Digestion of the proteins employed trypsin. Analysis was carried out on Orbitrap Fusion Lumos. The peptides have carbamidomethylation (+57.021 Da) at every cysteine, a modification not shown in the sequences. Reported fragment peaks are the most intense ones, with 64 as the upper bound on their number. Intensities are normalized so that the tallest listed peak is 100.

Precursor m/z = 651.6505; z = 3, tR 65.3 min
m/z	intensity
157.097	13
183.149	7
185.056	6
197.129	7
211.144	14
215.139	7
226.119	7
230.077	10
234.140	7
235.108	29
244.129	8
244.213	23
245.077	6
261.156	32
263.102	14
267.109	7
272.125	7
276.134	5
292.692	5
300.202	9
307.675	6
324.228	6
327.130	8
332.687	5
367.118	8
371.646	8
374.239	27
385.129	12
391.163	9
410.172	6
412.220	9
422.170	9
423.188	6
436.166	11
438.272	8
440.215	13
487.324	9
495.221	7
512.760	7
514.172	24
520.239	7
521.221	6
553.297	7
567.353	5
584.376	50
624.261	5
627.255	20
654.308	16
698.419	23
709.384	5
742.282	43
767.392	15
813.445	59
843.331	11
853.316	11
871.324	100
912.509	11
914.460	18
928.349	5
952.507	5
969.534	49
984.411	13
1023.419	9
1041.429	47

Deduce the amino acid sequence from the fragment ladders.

Converting the precursor at m/z 651.6505 (3+) to neutral mass gives 1951.930 Da.

y ladder as read from the C-terminus, with water plus a proton (19.018) as the base:
y2 261.156: +242.138 = possibly E + L/I, or K + N (order not shown)
y3 374.239: +113.083 = L/I
y4 487.324: +113.085 = L/I
y5 584.376: +97.052 = P
y6 698.419: +114.043 = N
y7 813.445: +115.026 = D
y8 912.509: +99.064 = V
y9 969.534: +57.025 = G
Delta (MH+ - last y): 983.40 = a gap, left open

Start at 1.007 (a proton) and follow the b series from the N-terminus:
b 385.129: +384.122 = a gap, left open
b 514.172: +129.043 = E
b 627.255: +113.083 = L/I
b 742.282: +115.027 = D
b 871.324: +129.042 = E
b 984.411: +113.087 = L/I
b 1041.429: +57.018 = G

Result: [384.122 Da]ELDELGVDNPLL[242.138 Da], incomplete where a mass is shown. Leu and Ile weigh the same, so both are written L.

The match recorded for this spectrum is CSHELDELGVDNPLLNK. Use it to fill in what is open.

384.122 Da is C(+57.02)SH, whose residues add up to 384.122.
242.138 Da is NK, whose residues add up to 242.138.
The peptide's calculated mass is 1951.931 Da.

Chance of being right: 99%
Peak assignments:
  871.324 b7
  813.445 y7
  584.376 y5
  969.534 y9
  1041.429 b9
  742.282 b6
  261.156 y2
  374.239 y3
  514.172 b4
  698.419 y6
  627.255 b5
  211.144 int(PL)
  157.097 int(GV)
  440.215 int(DNPL)
  984.411 b8
  385.129 b3
  843.331 a7
  436.166 b7 2+
  853.316 b7-H2O
  912.509 y8
  230.077 int(DN)
  1023.419 b9-H2O
  487.324 y4
  244.129 y2-NH3
  438.272 int(NPLL)
  327.130 int(DNP)
  371.646 b6 2+
  367.118 b3-H2O
  495.221 int(HELD)
  183.149 int(PL-CO)
  272.125 int(GVD)
  267.109 int(HE)
  521.221 b9 2+
  245.077 int(DE)
  324.228 int(PLL)
  292.692 y5 2+
  952.507 y9-NH3
  567.353 y5-NH3